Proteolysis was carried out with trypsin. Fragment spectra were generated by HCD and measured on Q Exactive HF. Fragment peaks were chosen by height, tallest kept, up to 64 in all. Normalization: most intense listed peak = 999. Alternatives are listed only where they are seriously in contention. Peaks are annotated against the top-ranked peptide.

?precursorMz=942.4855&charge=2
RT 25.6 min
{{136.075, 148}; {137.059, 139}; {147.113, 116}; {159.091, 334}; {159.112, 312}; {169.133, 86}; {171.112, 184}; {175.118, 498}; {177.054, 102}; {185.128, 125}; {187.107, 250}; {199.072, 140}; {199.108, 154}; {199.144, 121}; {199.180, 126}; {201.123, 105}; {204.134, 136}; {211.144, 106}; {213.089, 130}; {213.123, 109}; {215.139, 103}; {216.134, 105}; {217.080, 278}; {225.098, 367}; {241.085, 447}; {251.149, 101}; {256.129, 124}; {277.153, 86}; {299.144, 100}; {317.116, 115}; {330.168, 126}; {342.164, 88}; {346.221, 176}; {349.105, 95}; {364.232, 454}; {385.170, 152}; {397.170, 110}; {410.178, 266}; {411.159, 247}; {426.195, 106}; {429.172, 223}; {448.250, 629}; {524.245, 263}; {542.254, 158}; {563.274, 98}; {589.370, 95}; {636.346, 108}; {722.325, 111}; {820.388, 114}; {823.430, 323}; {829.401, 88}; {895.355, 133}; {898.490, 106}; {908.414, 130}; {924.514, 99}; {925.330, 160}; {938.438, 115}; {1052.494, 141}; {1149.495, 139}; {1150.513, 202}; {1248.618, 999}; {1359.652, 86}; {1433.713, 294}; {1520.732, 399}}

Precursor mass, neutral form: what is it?
That works out to 1882.956 Da: (m/z − 1.00728) × 2.

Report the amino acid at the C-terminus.
Arginine, symbol R.

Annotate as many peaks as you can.
1248.618 (y11); 448.250 (y4); 175.118 (y1); 364.232 (b3); 1520.732 (y14); 823.430 (y7); 1433.713 (y13); 410.178 (internal-HSGQ); 346.221 (b3-H2O); 1052.494 (y9); 199.180 (a2); 820.388 (y15-H2O²⁺); 636.346 (b6); 426.195 (internal-PVND); 563.274 (y5); 829.401 (y15²⁺); 1359.652 (y12-NH3)

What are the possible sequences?
LIHSGQPVNDFIDTATR
Certainty: 0.99